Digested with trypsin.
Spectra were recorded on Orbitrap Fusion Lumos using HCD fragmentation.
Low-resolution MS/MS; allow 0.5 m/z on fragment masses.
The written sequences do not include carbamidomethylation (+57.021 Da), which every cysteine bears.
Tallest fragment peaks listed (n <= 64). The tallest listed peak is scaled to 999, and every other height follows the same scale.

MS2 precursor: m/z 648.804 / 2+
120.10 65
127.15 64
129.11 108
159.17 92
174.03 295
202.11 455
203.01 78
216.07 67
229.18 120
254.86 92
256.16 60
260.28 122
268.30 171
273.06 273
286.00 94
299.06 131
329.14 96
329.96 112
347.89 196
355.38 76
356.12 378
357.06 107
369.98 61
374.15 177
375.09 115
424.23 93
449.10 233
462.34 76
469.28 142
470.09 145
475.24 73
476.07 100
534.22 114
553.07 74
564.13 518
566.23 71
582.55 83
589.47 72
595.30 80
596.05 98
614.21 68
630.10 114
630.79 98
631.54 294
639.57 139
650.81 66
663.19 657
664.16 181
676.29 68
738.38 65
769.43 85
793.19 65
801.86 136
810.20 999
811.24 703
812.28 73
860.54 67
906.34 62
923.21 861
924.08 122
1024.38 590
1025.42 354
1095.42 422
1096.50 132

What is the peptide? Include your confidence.
NSATLFVDCNR (firm, 99%)

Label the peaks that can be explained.
y6 at 810.20, y7 at 923.21, y5 at 663.19, y8 at 1024.38, y4 at 564.13, b2 at 202.11, y9 at 1095.42, b4-H2O at 356.12, y8 M+1 at 1025.42, a2 at 174.03, b3 at 273.06, y3 at 449.10, y5 M+1 at 664.16, b4 at 374.15, b5-NH3 at 470.09, p-H2O++ at 639.57, y9 M+1 at 1096.50, y7 M+1 at 924.08, y7++ at 462.34, imm F at 120.10, y6-NH3 at 793.19, y7-NH3 at 906.34

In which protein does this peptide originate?
Collagen alpha-1(IX) chain (COL9A1, A0A8D0XSJ2), residues 190 to 200 (not unique: other genes encoding it, 2).

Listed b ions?
b2, b3 and b4.

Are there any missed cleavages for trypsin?
None present.

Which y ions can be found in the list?
y3, y4, y5, y6, y7, y8 and y9.